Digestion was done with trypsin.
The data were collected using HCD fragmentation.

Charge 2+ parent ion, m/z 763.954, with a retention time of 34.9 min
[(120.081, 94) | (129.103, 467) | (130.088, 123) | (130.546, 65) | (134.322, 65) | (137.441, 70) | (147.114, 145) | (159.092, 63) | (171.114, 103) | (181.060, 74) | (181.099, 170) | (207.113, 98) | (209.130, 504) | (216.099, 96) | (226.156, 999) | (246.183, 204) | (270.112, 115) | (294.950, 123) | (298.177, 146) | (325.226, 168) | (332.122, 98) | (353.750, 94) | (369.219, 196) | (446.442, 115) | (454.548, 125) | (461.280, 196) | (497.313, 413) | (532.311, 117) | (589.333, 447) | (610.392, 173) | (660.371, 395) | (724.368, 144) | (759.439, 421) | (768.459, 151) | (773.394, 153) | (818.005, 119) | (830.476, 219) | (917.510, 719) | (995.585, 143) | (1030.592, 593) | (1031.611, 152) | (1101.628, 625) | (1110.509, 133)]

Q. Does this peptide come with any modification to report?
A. No reportable modification.

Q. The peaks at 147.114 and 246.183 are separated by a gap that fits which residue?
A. Here the gap is 99.069, a match for valine (V) with its residue mass of 99.068.

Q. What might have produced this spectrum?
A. KPTVALSAVAGASQVK
Assignment confidence: secure

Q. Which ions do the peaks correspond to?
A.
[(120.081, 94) none | (129.103, 467) y1-H2O | (130.088, 123) y1-NH3 | (130.546, 65) none | (134.322, 65) none | (137.441, 70) none | (147.114, 145) y1 | (159.092, 63) none | (171.114, 103) VA internal | (181.060, 74) none | (181.099, 170) none | (207.113, 98) none | (209.130, 504) b2-NH3 | (216.099, 96) SQ internal | (226.156, 999) b2 | (246.183, 204) y2 | (270.112, 115) none | (294.950, 123) none | (298.177, 146) PTV internal | (325.226, 168) none | (332.122, 98) none | (353.750, 94) none | (369.219, 196) none | (446.442, 115) none | (454.548, 125) none | (461.280, 196) y4 | (497.313, 413) b5 | (532.311, 117) y5 | (589.333, 447) y6 | (610.392, 173) b6 | (660.371, 395) y7 | (724.368, 144) none | (759.439, 421) y8 | (768.459, 151) b8 | (773.394, 153) none | (818.005, 119) none | (830.476, 219) y9 | (917.510, 719) y10 | (995.585, 143) b11 | (1030.592, 593) y11 | (1031.611, 152) none | (1101.628, 625) y12 | (1110.509, 133) none]